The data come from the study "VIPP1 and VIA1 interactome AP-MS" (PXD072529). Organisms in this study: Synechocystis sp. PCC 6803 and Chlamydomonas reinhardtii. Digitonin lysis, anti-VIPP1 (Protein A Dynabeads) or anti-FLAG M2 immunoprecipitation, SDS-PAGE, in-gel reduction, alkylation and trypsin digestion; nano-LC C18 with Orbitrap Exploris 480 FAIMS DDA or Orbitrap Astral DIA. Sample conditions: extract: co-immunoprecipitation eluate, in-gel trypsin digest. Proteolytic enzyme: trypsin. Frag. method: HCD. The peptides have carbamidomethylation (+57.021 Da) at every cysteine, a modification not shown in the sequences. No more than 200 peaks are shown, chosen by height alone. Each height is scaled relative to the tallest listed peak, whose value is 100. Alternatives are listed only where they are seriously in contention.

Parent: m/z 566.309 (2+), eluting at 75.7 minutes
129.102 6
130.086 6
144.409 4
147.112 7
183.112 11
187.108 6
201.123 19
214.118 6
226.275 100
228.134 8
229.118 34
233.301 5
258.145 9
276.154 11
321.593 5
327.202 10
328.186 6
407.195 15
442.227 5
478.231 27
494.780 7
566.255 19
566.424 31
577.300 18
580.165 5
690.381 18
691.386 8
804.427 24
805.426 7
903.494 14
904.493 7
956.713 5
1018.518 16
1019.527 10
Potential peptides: {"LDVNLVAMEK": "high, 99%"}
Modifications: none | Formula: C49H86N12O16S | Calculated mass: 1130.6005 Da | Intensity explained: 59% | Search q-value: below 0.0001 | From protein: Coatomer subunit gamma (CHLRE_06g310750v5, A0A2K3DRN1) | Position in protein: 564-573 | Organism: Chlamydomonas reinhardtii | Precursor neutral mass: 1130.603 Da
Ions assigned: b2+ 229.118; y4+ 478.231; y7+ 804.427; a2+ 201.123; y5+ 577.300; y6+ 690.381; y9+ 1018.518; y3+ 407.195; y8+ 903.494; y2+ 276.154; internal-VNL 327.202; y9+ isotope 1019.527; y2-H2O+ 258.145; y6+ isotope 691.386; internal-NL 228.134; y8+ isotope 904.493; y1+ 147.112; y7+ isotope 805.426; y1-H2O+ 129.102; internal-VN 214.118; b3+ 328.186; y1-NH3+ 130.086; b4+ 442.227